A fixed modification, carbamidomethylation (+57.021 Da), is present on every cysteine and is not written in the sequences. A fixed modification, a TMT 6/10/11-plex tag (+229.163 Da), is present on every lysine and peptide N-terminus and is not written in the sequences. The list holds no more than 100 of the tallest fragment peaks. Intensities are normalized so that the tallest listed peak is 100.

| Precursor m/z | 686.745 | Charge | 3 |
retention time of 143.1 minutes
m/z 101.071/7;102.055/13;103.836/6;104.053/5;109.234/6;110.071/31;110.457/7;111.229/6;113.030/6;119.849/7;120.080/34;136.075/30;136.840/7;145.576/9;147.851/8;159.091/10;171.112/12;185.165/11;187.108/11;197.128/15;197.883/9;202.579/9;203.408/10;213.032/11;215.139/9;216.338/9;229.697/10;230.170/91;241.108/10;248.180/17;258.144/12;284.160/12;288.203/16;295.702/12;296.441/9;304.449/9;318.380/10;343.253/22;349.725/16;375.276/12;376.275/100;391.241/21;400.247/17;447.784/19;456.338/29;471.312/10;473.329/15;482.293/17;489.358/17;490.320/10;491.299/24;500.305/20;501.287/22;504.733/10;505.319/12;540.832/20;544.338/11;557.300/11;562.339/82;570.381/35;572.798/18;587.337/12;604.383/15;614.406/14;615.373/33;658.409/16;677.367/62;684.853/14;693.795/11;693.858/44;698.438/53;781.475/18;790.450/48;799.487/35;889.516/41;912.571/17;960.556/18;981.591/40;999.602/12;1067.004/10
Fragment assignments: {"376.275": "y1", "505.319": "y2", "562.339": "y3", "677.367": "y4", "790.450": "y5", "889.516": "y6", "960.556": "y7", "471.312": "b2", "570.381": "b3", "698.438": "b4", "799.487": "b5", "912.571": "b6", "999.602": "b7", "781.475": "b5-H2O", "981.591": "b7-H2O", "258.144": "internal SVA", "101.071": "imm(Q)", "102.055": "imm(E)", "230.170": "whole tag"}
Sequence: QLVQTISVAVIDGEK
Posterior probability: 0.90
Also possible: LQVQTISVAVIDGEK - 0.05
The order of two neighbouring residues is in doubt.
Modifications: only the fixed ones; Formula: C86[13C]8H162N20[15N]2O28; Matched intensity: 44%; Protein match: A kinase-anchoring proteins AKAP-5 and AKAP-12 calmodulin (CaM)-binding domain-containing protein (AKAP12, A0ABI7Y1Y1); Protein's organism: Felis catus; Neutral mass: 2057.213 Da

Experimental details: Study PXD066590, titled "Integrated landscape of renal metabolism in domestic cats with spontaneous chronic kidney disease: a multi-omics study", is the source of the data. The specimen is from Felis catus. Experimental condition: material: kidney cortex. Protease for the digest: trypsin. Run on Orbitrap Fusion Lumos.